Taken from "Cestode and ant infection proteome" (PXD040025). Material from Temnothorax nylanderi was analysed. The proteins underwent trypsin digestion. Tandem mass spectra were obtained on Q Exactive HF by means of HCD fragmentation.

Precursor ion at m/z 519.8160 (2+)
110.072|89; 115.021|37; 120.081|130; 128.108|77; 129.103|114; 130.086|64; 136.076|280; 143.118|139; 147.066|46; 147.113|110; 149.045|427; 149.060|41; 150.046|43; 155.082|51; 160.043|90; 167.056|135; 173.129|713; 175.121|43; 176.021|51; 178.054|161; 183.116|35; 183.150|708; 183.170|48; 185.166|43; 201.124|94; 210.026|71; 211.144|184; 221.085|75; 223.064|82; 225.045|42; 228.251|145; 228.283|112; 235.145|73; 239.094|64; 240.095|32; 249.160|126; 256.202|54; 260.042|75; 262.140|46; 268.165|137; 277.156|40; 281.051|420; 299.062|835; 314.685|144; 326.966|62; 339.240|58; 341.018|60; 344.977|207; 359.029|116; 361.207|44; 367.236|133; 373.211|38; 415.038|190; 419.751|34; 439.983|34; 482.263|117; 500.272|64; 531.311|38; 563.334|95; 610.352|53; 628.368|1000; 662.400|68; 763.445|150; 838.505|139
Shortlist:
- SIPIPGLVDK	confident, 99%
Elemental formula: C48H83N11O14
Calculated mass: 1037.6121 Da
Precursor error: +5.1 ppm
Matched intensity: 33%
Peaks accounted for: 147.11 is y1 +K | 262.14 is y2 +D | 361.21 is y3 +V | 531.31 is y5 +GL | 628.37 is y6 +P | 314.69 is y6 2+ | 838.51 is y8 +PI | 419.75 is y8 2+ | 201.12 is b2 +SI | 129.10 is y1-H2O | 130.09 is y1-NH3 | 610.35 is y6-H2O | 183.12 is b2-H2O | 173.13 is a2 | 268.17 is internal IPG | 367.24 is internal PGLV | 482.26 is internal PGLVD